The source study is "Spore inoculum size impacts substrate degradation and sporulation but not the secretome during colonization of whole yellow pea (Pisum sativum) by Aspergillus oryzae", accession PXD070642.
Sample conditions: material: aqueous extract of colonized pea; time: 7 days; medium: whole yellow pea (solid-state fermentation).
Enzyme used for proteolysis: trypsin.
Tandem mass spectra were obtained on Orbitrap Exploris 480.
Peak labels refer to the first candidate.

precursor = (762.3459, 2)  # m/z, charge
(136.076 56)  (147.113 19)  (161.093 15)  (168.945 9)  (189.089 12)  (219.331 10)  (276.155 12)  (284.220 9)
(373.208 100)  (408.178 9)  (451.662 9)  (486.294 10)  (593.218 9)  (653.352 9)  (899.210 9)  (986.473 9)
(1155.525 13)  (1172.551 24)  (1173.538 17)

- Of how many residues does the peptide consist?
  Length: 13 residues.

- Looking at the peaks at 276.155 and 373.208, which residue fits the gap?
  It works out to 97.053, which fits proline (P) (residue mass 97.053).

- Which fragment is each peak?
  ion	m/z
y1 +K	147.113
y2 +E	276.155
y3 +P	373.208
y4 +I	486.294
y8	986.473
y10 +GE	1172.551
b2 +TS	189.089
y10-NH3	1155.525
a2	161.093
immonium Y	136.076

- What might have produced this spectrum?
  TSYGENEQEIPEK - 99%

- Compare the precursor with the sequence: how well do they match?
  We calculate m/z 762.3466, so the error is -1.0 ppm.

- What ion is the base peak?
  Peak m/z 373.208 -> y3: the last 3 residues (PEK), charge 1+.